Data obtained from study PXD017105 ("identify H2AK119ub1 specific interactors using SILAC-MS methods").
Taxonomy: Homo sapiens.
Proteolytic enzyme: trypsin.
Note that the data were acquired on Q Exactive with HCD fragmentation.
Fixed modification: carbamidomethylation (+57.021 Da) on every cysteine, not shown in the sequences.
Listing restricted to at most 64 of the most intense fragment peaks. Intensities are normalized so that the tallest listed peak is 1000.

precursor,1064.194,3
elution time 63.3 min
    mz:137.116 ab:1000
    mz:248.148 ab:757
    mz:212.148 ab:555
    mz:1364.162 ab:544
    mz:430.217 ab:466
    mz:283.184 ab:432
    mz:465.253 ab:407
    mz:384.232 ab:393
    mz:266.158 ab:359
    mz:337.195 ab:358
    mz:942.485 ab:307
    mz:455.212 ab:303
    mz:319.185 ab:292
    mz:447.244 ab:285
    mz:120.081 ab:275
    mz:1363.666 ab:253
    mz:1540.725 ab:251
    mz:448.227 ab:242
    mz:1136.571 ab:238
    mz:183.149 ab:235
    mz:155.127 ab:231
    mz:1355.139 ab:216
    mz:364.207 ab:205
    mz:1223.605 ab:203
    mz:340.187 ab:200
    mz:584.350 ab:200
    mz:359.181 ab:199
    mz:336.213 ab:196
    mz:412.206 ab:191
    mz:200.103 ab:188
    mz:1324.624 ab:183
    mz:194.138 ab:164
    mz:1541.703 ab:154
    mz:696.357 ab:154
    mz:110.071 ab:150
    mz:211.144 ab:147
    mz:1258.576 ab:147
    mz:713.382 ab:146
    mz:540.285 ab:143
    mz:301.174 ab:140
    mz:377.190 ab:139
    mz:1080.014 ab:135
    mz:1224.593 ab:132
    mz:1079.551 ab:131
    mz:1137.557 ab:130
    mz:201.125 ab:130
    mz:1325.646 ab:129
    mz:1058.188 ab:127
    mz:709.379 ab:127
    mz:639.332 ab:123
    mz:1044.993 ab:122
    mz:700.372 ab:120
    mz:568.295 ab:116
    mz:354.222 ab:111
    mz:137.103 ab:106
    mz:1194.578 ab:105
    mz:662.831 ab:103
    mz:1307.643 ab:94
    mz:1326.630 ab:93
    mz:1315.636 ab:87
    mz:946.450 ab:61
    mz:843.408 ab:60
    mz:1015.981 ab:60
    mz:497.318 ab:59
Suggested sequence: EK[Label:13C(6)15N(2)]AQPLEDLAGFTELSETSGHTQESLTAGK[Label:13C(6)15N(2)] (99%)
Chemical formula: C123[13C]12H216N32[15N]4O52 | Backbone bonds with an ion: 19 of 29 | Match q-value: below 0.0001 | Protein: Proliferation marker protein Ki-67 (MKI67, P46013) | Location: 2671-2700
Explained peaks:
110.071	immonium H
120.081	immonium F
137.116	y_1-H2O
155.127	y_1
183.149	internal-PL-CO
194.138	y_2-H2O
200.103	internal-AQ
201.125	internal-LS
211.144	internal-PL
212.148	y_2
248.148	b_2-H2O
266.158	b_2
283.184	y_3
319.185	b_3-H2O
336.213	internal-K[Label:13C(6)15N(2)]AQ
337.195	b_3
340.187	internal-PLE
384.232	y_4
447.244	b_4-H2O
448.227	b_4-NH3
455.212	internal-PLED
465.253	b_4
497.318	y_5
540.285	y_10 2+
568.295	internal-PLEDL
584.350	y_6
639.332	internal-PLEDLA
662.831	y_13 2+
696.357	y_7-NH3
713.382	y_7
942.485	y_9
1015.981	y_19 2+
1058.188	p-H2O 3+
1079.551	y_10
1080.014	y_21 2+
1136.571	y_11
1223.605	y_12
1258.576	y_24 2+
1307.643	y_13-NH3
1355.139	y_26-NH3 2+
1363.666	y_26 2+
1364.162	y_26 2+ iso1
1540.725	y_15